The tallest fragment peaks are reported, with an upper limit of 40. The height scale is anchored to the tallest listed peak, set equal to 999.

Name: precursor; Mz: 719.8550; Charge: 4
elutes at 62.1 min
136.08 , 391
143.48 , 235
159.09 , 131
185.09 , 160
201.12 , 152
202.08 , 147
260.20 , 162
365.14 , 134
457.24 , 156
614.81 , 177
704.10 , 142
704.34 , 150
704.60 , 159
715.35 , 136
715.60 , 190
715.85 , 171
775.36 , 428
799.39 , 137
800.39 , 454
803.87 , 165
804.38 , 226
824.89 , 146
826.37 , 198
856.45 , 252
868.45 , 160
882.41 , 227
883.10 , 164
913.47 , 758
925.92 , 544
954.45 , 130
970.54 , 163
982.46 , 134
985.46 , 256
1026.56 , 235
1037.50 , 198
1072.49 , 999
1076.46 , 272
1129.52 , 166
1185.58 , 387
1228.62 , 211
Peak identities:
y2 260.20
y7 799.39
y9 985.46
y10 1072.49
y11 1185.58
y14(2+) 775.36
y15(2+) 824.89
y16(2+) 882.41
y17(2+) 925.92
y18(2+) 982.46
b7 800.39
b8 913.47
b8(2+) 457.24
b9 1026.56
b11 1228.62
b11(2+) 614.81
precursor-H2O(4+) 715.35
precursor-NH3(4+) 715.60
internal-LS 201.12
internal-SN 202.08
internal-SNY 365.14
Y immonium 136.08
precursor-NH3(4+) isotope 715.85
Shortlist:
#1 ATD(cam)LRADLLSDVSNYISADDTAHDLK | 15%
#2 ATDLRAD(cam)LLSDVSNYISADDTAHDLK | 15%
#3 (cam)-ATDLRADLLSDVSNYISADDTAHDLK | 5%
#4 something else | 65%
Measured neutral mass: 2875.391 Da

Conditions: Sample species: Caenorhabditis elegans. Conditions of this sample: treatment: BS3 cross-linking; dose: 0.5 mM BS3; extract: in-gel trypsin digest of cross-linked bands. Digestion protease: trypsin. For these measurements the instrument was Orbitrap Ascend.